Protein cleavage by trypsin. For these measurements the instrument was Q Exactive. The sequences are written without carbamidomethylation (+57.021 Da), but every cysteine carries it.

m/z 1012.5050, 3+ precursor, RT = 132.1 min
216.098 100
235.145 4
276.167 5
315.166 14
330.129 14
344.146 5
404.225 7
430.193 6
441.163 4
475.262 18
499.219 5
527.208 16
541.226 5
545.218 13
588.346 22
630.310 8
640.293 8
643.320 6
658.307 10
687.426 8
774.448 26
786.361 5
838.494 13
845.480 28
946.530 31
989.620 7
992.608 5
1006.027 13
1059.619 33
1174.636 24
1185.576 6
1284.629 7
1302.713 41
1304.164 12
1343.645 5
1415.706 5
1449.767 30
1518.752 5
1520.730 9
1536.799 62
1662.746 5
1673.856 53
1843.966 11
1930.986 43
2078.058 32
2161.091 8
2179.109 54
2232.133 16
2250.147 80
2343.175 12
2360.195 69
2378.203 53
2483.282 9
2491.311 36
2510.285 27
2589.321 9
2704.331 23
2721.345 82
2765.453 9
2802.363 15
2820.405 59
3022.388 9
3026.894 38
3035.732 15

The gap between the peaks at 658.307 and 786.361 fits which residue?
With a residue mass of 128.059, glutamine (Q) matches the gap of 128.054.

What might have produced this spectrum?
SQVDDLQATFSGIHSFQDLTASVLAQTR (prob. 0.99)

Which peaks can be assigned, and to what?
216.10 -> b2; 276.17 -> y2; 315.17 -> b3; 330.13 -> int. VDD; 344.15 -> int. DDL; 404.23 -> y3; 430.19 -> b4; 475.26 -> y4; 527.21 -> b5-H2O; 545.22 -> b5; 588.35 -> y5; 630.31 -> a6; 640.29 -> b6-H2O; 658.31 -> b6; 774.45 -> y7; 786.36 -> b7; 845.48 -> y8; 946.53 -> y9; 1059.62 -> y10; 1174.64 -> y11; 1302.71 -> y12; 1449.77 -> y13; 1536.80 -> y14; 1673.86 -> y15; 1843.97 -> y17; 1930.99 -> y18; 2078.06 -> y19; 2161.09 -> y20-H2O; 2179.11 -> y20; 2232.13 -> y21-H2O; 2250.15 -> y21; 2360.20 -> y22-H2O; 2378.20 -> y22; 2491.31 -> y23; 2704.33 -> y25-NH3; 2721.35 -> y25; 2820.41 -> y26